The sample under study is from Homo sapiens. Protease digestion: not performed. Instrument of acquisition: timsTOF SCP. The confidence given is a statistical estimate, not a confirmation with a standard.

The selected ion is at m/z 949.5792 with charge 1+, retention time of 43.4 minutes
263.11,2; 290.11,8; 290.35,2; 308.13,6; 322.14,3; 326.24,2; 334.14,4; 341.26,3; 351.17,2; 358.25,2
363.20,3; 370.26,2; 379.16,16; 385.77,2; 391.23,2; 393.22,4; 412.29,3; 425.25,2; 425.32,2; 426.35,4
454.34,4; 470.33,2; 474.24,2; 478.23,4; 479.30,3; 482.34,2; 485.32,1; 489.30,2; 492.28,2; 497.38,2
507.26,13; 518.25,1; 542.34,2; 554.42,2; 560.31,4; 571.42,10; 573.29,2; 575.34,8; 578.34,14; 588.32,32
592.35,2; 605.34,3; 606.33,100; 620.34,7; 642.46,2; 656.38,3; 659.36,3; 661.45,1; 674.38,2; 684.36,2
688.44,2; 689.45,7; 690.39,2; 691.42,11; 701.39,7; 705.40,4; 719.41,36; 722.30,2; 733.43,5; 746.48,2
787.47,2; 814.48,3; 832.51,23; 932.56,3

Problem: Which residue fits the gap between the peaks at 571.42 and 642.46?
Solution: The separation is 71.04, consistent with alanine (A) at residue mass 71.04.

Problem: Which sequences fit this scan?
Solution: GSYAKVLLV (0.99)

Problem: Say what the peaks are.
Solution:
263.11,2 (?); 290.11,8 (?); 290.35,2 (?); 308.13,6 (b3); 322.14,3 (int SYA); 326.24,2 (y3-H2O); 334.14,4 (?); 341.26,3 (int KVL); 351.17,2 (a4); 358.25,2 (?)
363.20,3 (int YAK); 370.26,2 (?); 379.16,16 (b4); 385.77,2 (?); 391.23,2 (?); 393.22,4 (?); 412.29,3 (int AKVL); 425.25,2 (?); 425.32,2 (y4-H2O); 426.35,4 (?)
454.34,4 (int KVLL); 470.33,2 (?); 474.24,2 (?); 478.23,4 (?); 479.30,3 (?); 482.34,2 (?); 485.32,1 (?); 489.30,2 (?); 492.28,2 (?); 497.38,2 (?)
507.26,13 (b5); 518.25,1 (?); 542.34,2 (?); 554.42,2 (?); 560.31,4 (?); 571.42,10 (y5); 573.29,2 (?); 575.34,8 (?); 578.34,14 (a6); 588.32,32 (b6-H2O)
592.35,2 (?); 605.34,3 (?); 606.33,100 (b6); 620.34,7 (?); 642.46,2 (y6); 656.38,3 (?); 659.36,3 (?); 661.45,1 (?); 674.38,2 (?); 684.36,2 (?)
688.44,2 (?); 689.45,7 (?); 690.39,2 (?); 691.42,11 (a7); 701.39,7 (b7-H2O); 705.40,4 (?); 719.41,36 (b7); 722.30,2 (?); 733.43,5 (?); 746.48,2 (?)
787.47,2 (?); 814.48,3 (b8-H2O); 832.51,23 (b8); 932.56,3 (precursor-NH3)

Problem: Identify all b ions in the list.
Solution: b3, b4, b5, b6, b7 and b8.

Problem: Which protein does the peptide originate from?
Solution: Protein kinase C iota type (PRKCI, P41743), residues 263 to 271; it is shared, with other genes numbering 1.

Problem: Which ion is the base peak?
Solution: The ion observed at m/z 606.33 is b6. It represents the first 6 residues (GSYAKV), charge 1+.

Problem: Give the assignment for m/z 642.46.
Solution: At m/z 642.46: y6, corresponding to the last 6 residues (AKVLLV), charge 1+.